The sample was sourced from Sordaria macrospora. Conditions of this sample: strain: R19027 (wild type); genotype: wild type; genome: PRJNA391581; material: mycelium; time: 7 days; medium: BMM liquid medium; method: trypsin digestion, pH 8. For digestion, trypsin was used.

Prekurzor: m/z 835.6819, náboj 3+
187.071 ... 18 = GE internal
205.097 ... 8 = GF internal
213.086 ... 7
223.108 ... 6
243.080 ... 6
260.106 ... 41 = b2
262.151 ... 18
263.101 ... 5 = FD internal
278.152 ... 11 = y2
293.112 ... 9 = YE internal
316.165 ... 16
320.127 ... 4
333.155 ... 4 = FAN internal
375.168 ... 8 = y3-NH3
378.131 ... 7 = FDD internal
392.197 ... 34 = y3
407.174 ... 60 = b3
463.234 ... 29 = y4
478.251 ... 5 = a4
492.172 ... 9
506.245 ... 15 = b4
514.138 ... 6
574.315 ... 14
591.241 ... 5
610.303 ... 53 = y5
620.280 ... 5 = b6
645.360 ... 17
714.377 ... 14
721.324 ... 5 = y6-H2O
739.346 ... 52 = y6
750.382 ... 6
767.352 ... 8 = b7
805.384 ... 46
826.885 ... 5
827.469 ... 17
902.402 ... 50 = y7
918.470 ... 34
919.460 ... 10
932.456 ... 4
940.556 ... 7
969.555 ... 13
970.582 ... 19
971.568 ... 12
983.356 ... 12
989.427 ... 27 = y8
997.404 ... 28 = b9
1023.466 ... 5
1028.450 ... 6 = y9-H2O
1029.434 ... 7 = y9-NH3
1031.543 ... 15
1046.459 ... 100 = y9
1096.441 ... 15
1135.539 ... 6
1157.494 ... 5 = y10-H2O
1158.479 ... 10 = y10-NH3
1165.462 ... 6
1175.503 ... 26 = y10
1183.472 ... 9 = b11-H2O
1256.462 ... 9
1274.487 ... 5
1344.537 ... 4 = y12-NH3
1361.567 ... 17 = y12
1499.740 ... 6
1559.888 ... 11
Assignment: VC(+57.02)FVGGFDDFGEEGSYEFANMK (0.99)
Formula: C112H153N25O37S2
Calculated monoisotopic mass: 2504.0301 Da
Explained intensity: 64%
Cleavages seen: 16 of 21
Precursor neutral mass: 2504.024 Da